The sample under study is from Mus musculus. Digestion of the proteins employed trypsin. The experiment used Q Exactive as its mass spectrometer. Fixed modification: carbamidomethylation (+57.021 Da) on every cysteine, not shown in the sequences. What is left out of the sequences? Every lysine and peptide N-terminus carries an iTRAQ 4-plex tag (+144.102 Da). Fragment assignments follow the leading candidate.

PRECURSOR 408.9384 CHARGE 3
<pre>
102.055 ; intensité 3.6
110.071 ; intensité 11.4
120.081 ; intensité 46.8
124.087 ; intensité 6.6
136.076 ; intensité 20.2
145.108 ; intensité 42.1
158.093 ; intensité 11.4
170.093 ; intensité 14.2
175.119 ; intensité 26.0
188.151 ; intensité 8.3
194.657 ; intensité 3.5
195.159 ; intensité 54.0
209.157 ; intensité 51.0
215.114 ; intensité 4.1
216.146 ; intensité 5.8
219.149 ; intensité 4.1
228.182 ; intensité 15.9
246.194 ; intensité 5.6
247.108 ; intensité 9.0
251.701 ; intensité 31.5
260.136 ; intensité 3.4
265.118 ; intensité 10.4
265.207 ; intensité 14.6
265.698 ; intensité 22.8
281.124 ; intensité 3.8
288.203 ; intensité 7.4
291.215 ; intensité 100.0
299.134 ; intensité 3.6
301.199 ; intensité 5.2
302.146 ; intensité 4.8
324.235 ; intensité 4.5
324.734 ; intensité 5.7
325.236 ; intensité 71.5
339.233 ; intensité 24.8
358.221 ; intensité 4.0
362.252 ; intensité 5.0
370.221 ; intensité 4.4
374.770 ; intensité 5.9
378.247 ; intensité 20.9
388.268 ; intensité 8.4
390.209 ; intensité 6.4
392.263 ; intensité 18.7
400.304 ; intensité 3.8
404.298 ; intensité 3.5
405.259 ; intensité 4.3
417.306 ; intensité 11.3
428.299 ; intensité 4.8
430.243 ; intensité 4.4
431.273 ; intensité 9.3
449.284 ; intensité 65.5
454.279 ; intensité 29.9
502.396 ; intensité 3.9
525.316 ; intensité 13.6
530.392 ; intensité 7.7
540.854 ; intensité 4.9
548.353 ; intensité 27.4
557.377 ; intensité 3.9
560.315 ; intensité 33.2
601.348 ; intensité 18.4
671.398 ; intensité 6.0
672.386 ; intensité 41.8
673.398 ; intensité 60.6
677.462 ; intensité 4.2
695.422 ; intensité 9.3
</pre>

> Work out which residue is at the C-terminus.
Lysine, written K.

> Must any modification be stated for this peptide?
No, none.

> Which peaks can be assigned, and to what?
y(1) = 291.215; y(2) = 392.263; y(3) = 449.284; y(4) = 548.353; y(5) = 695.422; b(1) = 417.306; b(1)^2 = 209.157; b(2) = 530.392; b(2)^2 = 265.698; b(3) = 677.462; b(3)^2 = 339.233; y(3)-H2O = 431.273; a(2) = 502.396; immonium F = 120.081; whole tag = 145.108

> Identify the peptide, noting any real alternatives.
#1 KIFVGTK | 0.99

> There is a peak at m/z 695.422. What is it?
That's y(5) at m/z 695.422, in other words the last 5 residues (FVGTK), charge 1+.

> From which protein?
Small ribosomal subunit protein eS4 (Rps4x, P62702), residues 128 to 134.

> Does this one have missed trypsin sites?
No cut occurred after K1, so the count is 1.